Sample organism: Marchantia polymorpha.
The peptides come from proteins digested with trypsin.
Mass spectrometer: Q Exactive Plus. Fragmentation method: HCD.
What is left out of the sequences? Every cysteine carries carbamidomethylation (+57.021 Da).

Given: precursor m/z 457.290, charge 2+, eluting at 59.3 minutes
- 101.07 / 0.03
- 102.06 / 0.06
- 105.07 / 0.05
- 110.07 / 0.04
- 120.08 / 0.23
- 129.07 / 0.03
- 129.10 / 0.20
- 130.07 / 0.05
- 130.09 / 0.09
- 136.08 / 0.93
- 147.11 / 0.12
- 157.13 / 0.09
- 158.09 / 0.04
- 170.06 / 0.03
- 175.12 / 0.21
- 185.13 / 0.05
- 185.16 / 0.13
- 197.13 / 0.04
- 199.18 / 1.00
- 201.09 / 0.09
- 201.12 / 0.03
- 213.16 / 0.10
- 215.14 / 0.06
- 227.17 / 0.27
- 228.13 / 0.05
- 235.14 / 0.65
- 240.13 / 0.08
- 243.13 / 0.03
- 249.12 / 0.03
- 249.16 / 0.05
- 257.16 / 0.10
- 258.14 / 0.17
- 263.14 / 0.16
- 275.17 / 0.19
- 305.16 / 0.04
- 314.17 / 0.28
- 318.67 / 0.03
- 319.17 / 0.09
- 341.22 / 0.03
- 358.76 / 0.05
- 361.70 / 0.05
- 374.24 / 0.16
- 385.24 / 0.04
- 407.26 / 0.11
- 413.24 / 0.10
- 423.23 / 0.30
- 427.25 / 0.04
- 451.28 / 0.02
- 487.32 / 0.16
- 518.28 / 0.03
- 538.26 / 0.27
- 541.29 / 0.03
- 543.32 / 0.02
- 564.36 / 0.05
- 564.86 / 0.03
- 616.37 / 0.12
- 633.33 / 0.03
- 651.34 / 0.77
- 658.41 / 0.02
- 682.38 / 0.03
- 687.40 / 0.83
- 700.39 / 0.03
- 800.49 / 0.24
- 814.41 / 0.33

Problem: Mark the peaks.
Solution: 147.11 -> y1 +K; 275.17 -> y2 +Q; 374.24 -> y3 +V; 487.32 -> y4 +L; 616.37 -> y5 +E; 687.40 -> y6 +A; 800.49 -> y7 +L; 227.17 -> b2 +LL; 427.25 -> b4 +AE; 129.10 -> y1-H2O; 130.09 -> y1-NH3; 257.16 -> y2-H2O; 258.14 -> y2-NH3; 199.18 -> a2; 314.17 -> int(LAE); 341.22 -> int(LVQ); 413.24 -> int(AELV); 101.07 -> imm Q; 102.06 -> imm E

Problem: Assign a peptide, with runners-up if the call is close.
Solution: LLAELVQK 99%
Likely co-fragmented peptide: VYLDTFR (2+), giving 175.12 -> y1; 263.14 -> b2; 423.23 -> y3; 538.26 -> y4; 651.34 -> y5; 814.41 -> y6